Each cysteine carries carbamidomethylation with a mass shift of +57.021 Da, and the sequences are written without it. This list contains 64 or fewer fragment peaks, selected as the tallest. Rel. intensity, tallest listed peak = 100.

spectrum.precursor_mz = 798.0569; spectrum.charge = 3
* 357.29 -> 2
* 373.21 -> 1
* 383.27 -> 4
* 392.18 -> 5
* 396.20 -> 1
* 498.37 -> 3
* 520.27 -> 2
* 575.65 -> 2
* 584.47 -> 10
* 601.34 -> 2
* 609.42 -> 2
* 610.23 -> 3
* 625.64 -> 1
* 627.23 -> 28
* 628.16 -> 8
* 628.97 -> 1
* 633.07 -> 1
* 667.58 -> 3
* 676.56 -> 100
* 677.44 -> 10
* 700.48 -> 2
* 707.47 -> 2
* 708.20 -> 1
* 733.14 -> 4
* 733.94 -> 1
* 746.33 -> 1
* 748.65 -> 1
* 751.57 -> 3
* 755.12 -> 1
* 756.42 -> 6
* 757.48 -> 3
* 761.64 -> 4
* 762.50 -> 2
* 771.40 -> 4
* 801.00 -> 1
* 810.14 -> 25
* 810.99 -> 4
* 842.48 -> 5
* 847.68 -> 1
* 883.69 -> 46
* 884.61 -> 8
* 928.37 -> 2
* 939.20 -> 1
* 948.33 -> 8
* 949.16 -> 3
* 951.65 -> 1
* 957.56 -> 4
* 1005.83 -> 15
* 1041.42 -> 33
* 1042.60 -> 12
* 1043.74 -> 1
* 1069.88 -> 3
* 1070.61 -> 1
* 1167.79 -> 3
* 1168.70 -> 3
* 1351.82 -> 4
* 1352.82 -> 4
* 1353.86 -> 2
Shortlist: {"(+27.99)-LLQDEFPGIPSPLDAAVECHR": "85%"}
Mods: formylation on the N-terminus; Backbone bonds with an ion: 13 of 20; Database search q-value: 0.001; Protein: Hemopexin (HPX, P02790); Protein positions: 131-151; Measured neutral mass: 2391.149 Da; Residues whose order the peaks leave open: L1-L2, P10-S11, P12-L13, V17-R21
Peak labels: 383.27 -> b3, 498.37 -> b4, 584.47 -> y10 2+, 609.42 -> b5-H2O, 627.23 -> b5, 676.56 -> y12 2+, 700.48 -> y5, 733.14 -> y13 2+, 756.42 -> b6-H2O, 761.64 -> y14 2+, 771.40 -> y6, 810.14 -> y15 2+, 842.48 -> y7, 883.69 -> y16 2+, 948.33 -> y17 2+, 957.56 -> y8, 1005.83 -> y18 2+, 1041.42 -> b19 2+ or b9, 1069.88 -> y19 2+, 1167.79 -> y10, 1168.70 -> y10 isotope, 1351.82 -> y12, 1352.82 -> y12 isotope

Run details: Taxon: Homo sapiens. The sample: material: blood plasma, immunodepleted of 14 abundant proteins. Proteolytic enzyme: trypsin. MS/MS on LTQ Orbitrap Elite, fragmentation by CID. Fragments were measured at unit resolution, so match them within 0.5 m/z.